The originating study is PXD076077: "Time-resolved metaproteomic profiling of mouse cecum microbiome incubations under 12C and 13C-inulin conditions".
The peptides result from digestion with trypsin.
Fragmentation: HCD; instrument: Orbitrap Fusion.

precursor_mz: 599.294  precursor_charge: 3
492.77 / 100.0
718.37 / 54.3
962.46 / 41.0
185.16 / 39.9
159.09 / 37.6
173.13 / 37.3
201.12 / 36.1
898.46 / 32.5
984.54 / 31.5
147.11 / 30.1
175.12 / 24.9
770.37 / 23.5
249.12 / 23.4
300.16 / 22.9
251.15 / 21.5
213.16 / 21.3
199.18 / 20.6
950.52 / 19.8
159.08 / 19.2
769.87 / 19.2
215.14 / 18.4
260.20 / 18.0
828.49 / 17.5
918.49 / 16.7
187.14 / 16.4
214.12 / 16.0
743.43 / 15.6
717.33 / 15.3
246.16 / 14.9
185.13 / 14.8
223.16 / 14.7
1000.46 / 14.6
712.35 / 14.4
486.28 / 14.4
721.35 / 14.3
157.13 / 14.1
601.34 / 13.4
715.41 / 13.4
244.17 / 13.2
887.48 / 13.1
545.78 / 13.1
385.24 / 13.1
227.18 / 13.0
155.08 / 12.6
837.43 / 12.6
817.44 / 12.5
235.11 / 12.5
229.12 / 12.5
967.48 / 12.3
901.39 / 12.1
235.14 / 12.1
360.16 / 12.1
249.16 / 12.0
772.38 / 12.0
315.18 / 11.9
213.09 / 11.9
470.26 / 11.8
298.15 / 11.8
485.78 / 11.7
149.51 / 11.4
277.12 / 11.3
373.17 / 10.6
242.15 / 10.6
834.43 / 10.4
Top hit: TGVDFWKPM[+15.9949]TIEEAR
Probability: 0.99
Competing matches: n/a
PTMs: oxidation on M9
Monoisotopic mass: 1794.8611 Da
Matched intensity: 24%
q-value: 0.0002
Observed mass: 1794.860 Da
Fragment assignments: 175.12: y1+, 246.16: y2+, 718.37: y6+, 962.46: y8+, 545.78: y9++, 712.35: y11++, 769.87: y12++, 159.08: b2+, 373.17: b4+, 898.46: y8-CH4SO+, 159.09: imm(W), 770.37: y12++ 13C